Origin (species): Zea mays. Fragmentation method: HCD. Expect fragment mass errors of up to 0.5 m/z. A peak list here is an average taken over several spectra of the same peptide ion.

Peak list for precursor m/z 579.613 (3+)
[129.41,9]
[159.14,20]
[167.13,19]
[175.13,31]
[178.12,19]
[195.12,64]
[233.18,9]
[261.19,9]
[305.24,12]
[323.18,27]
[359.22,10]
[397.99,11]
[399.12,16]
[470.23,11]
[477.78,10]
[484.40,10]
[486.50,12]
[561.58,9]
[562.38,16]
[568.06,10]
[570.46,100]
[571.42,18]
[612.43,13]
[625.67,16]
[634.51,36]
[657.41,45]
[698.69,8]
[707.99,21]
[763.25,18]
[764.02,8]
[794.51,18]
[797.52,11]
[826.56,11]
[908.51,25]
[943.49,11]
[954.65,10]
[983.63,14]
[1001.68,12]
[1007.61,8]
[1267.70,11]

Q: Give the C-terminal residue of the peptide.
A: Arginine, symbol R.

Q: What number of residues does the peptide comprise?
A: Number of residues: 15.

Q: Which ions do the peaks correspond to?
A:
| m/z | ion |
|---|---|
| 570.46 | y5+ |
| 195.12 | b2+ |
| 657.41 | y6+ |
| 634.51 | y11++ |
| 175.13 | y1+ |
| 323.18 | b3+ |
| 908.51 | y8+ |
| 707.99 | y12++ |
| 167.13 | a2+ |
| 571.42 | y5+ M+1 |
| 794.51 | y7+ |
| 305.24 | b3-H2O+ |
| 1267.70 | y11+ |
| 943.49 | b8+ |
| 470.23 | b4+ |
| 397.99 | y7++ |
| 359.22 | y3+ |
| 1007.61 | y9+ |

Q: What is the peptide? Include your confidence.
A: GHQFPYVNHSPNPSR
Certainty: very strong, 99%
Other possibilities: n/a

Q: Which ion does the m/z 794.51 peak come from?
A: m/z 794.51 is identified as y7+, representing the last 7 residues (HSPNPSR), charge 1+.

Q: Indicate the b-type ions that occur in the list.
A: b2, b3, b4 and b8.

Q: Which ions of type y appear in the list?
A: y1, y3, y5, y6, y7, y8, y9, y11 and y12.

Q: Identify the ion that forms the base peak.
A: Peak at m/z 570.46, assigned y5+: the last 5 residues (PNPSR), charge 1+.